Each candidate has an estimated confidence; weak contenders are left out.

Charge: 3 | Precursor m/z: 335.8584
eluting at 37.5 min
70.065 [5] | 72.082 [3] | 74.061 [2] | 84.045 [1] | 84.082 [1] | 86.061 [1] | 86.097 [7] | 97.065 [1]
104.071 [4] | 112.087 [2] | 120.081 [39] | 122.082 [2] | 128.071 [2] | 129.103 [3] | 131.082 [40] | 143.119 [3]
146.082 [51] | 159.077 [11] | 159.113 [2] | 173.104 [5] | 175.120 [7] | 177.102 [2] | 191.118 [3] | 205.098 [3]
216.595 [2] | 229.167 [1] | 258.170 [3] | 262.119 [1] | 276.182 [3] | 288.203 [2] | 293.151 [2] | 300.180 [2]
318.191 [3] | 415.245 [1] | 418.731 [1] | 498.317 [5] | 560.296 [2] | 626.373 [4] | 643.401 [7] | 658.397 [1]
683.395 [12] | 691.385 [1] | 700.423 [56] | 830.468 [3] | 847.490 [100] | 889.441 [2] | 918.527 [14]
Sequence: SAFGGAARLR (confidence 0.99)
Modifications: none
Molecular formula: C43H72N16O12
Theoretical neutral mass: 1004.5516 Da
Precursor mass error: +1.8 ppm
Share of listed intensity explained: 73%
Bond coverage: 6 of 9
Organism: Homo sapiens
Order not shown by the fragments: G5-R8
Fragment assignments:
imm(L/I): 86.097
imm(R-17): 112.087
imm(F): 120.081
a2: 131.082
b2: 159.077
y1: 175.120
int. FG-28: 177.102
int. FG: 205.098
int. FGG: 262.119
y2: 288.203
y4-17: 498.317
y6-17: 626.373
y6: 643.401
y7-17: 683.395
y7: 700.423
y8-17: 830.468
y8: 847.490
y9: 918.527

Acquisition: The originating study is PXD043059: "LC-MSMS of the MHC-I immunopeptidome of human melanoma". Sample organism: Homo sapiens. The sample: extract: MHC class I immunoprecipitated peptides. Undigested sample; no protease applied. Acquisition was done on orbitrap.